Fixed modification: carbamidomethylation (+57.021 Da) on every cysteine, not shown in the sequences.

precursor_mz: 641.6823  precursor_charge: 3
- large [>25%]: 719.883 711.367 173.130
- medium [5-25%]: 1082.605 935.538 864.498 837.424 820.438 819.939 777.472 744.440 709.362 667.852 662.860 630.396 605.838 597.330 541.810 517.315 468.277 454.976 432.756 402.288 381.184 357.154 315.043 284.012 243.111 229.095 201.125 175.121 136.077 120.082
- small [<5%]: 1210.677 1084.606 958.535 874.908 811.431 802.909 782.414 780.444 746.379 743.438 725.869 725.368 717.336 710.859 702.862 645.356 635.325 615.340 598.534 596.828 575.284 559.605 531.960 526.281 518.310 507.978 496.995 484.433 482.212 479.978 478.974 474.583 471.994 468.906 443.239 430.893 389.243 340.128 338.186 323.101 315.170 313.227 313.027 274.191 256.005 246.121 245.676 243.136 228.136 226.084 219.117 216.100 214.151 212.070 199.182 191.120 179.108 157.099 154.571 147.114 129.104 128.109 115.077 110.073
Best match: (carb)-IKSLNNQFASFIDKVR
ID confidence: fairly confident
Other possibilities: -
Elemental formula: C86H139N25O25
Theoretical neutral mass: 1922.0374 Da
Bonds covered: 14 of 15
Protein's organism: Homo sapiens
Measured neutral mass: 1922.025 Da
Residues the ladder does not order: S3-L4
Matched peaks:
- 175.121: y1
- 274.191: y2
- 402.288: y3
- 517.315: y4
- 630.396: y5
- 777.472: y6
- 389.243: y6^2
- 864.498: y7
- 432.756: y7^2
- 935.538: y8
- 468.277: y8^2
- 1082.605: y9
- 541.810: y9^2
- 1210.677: y10
- 605.838: y10^2
- 662.860: y11^2
- 719.883: y12^2
- 819.939: y14^2
- 157.099: b1
- 596.828: y10-H2O^2
- 597.330: y10-NH3^2
- 711.367: y12-NH3^2
- 811.431: y14-NH3^2
- 129.104: a1
- 173.130: int(SL-CO)
- 191.120: int(FA-CO)
- 201.125: int(SL)
- 219.117: int(FA)
- 228.136: int(LN)
- 229.095: int(NN)
- 243.111: int(NQ)
- 315.170: int(SLN)
- 357.154: int(NNQ)
- 120.082: immonium F
- 820.438: y14^2 M+1

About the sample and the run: Sample origin: Homo sapiens. Peptide fragmentation: HCD.